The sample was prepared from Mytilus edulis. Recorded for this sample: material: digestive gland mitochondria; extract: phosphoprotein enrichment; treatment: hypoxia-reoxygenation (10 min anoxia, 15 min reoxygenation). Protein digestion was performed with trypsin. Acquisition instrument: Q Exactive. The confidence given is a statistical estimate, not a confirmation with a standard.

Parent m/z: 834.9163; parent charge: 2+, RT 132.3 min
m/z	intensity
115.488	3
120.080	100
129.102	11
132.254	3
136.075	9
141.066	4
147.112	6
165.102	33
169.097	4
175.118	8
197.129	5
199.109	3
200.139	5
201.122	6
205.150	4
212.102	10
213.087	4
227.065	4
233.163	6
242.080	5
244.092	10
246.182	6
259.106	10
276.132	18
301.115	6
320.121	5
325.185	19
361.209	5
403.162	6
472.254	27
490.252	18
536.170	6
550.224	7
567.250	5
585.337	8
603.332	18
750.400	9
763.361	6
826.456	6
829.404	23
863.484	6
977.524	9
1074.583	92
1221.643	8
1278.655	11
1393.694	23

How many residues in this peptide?
Length: 14 residues.

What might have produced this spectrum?
FQDGFPNLFIEDVK [0.99]

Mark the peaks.
120.080 -> imm(F), 129.102 -> y1-H2O+, 147.112 -> y1+, 212.102 -> internal-PN, 244.092 -> internal-QD, 246.182 -> y2+, 259.106 -> b2-NH3+, 276.132 -> b2+, 301.115 -> internal-QDG, 320.121 -> internal-DGF, 325.185 -> internal-PNL, 361.209 -> y3+, 472.254 -> internal-FPNL, 490.252 -> y4+, 585.337 -> internal-PNLFI, 603.332 -> y5+, 750.400 -> y6+, 863.484 -> y7+, 977.524 -> y8+, 1074.583 -> y9+, 1221.643 -> y10+, 1278.655 -> y11+, 1393.694 -> y12+

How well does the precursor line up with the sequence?
The theoretical value, m/z 834.9170, yields a relative error of -0.9 ppm.

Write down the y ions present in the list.
y1, y2, y3, y4, y5, y6, y7, y8, y9, y10, y11 and y12.

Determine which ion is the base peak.
m/z 120.080 = imm(F); the immonium ion of phenylalanine.

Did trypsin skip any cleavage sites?
Missed cleavages: none.